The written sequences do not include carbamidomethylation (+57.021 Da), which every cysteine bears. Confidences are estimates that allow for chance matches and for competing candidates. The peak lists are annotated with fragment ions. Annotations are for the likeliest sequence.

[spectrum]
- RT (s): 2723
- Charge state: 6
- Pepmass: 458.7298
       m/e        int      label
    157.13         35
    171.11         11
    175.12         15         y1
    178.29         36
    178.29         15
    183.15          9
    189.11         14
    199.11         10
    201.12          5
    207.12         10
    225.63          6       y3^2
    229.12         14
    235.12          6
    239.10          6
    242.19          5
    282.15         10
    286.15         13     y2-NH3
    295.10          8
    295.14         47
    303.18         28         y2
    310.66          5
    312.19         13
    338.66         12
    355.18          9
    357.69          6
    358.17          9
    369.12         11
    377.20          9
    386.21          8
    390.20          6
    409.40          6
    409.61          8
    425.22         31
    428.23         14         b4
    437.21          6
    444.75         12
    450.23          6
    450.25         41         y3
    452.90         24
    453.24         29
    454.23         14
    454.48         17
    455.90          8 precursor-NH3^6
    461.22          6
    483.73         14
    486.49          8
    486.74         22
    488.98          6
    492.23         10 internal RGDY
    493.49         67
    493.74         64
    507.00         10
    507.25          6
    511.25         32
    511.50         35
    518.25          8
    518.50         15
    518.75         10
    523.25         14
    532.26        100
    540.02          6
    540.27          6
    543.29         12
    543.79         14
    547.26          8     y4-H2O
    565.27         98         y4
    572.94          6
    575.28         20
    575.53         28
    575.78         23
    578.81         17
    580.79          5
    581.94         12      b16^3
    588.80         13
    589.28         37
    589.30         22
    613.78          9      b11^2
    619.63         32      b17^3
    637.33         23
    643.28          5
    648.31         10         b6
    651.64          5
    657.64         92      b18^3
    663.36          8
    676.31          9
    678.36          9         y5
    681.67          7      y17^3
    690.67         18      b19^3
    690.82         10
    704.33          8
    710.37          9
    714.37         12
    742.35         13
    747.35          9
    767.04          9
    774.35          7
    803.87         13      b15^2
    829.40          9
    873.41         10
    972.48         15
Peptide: VRGDYGGYKDDSGVHHLNVLDFQR - very high
Mods: none
Calculated monoisotopic mass: 2746.3212 Da
Precursor mass error: +5.1 ppm
Explained intensity: 26%
Bond coverage: 13 of 23
Protein match: 1,4-dihydroxy-2-naphthoyl-CoA synthase (menB, P0ABU0)
Organism: Escherichia coli
Measured neutral mass: 2746.335 Da
Order not fixed by the main ion series: V1-D4, Y5-G6, Y8-D11, S12-H15

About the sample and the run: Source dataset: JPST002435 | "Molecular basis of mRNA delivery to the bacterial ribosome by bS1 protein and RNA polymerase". Source organism: Escherichia coli. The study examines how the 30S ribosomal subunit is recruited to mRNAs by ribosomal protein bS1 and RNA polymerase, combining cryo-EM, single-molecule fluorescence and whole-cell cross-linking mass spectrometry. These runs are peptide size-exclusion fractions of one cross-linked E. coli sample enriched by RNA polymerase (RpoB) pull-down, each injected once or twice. Sample details: fraction: peptide SEC fraction 9. The peptides come from proteins digested with trypsin. Data were collected with HCD fragmentation on Orbitrap Fusion Lumos.